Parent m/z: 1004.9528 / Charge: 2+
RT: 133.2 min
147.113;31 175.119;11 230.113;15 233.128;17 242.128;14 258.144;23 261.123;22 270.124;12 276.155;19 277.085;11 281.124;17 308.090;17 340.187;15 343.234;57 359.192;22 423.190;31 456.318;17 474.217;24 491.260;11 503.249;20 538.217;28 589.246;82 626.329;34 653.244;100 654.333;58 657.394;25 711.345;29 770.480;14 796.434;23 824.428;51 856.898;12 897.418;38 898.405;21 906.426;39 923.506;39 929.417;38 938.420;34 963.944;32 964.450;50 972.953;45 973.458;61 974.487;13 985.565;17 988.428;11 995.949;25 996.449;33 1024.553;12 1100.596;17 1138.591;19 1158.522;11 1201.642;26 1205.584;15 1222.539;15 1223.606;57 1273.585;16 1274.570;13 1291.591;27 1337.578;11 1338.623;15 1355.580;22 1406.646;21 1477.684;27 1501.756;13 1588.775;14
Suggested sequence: GSEM[Oxidation]SGNETDSQLSNLPVK (fairly confident, 90%)
PTMs: oxidation on M4
Formula: C80H133N23O35S
Cleavages seen: 10 of 18
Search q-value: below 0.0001
Protein's organism: Danio rerio
Measured neutral mass: 2007.891 Da
Ions assigned:
m/z 147.113: y1
m/z 343.234: y3
m/z 456.318: y4
m/z 657.394: y6
m/z 770.480: y7
m/z 985.565: y9
m/z 995.949: precursor-H2O²⁺
m/z 996.449: precursor-NH3²⁺
m/z 1100.596: y10
m/z 1201.642: y11
m/z 1501.756: y14
m/z 1588.775: y15

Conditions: Sample origin: Danio rerio. Proteomics of whole brain homogenates from zebrafish larvae carrying the gabra1 sa43718 nonsense allele compared with wildtype siblings. Pools of nine brains per genotype with two biological replicates were analysed to find proteins with abnormal expression after loss of gabra1 function. Sample conditions: material: whole brain homogenate. Protein digestion was performed with trypsin. The measurements were made on Q Exactive.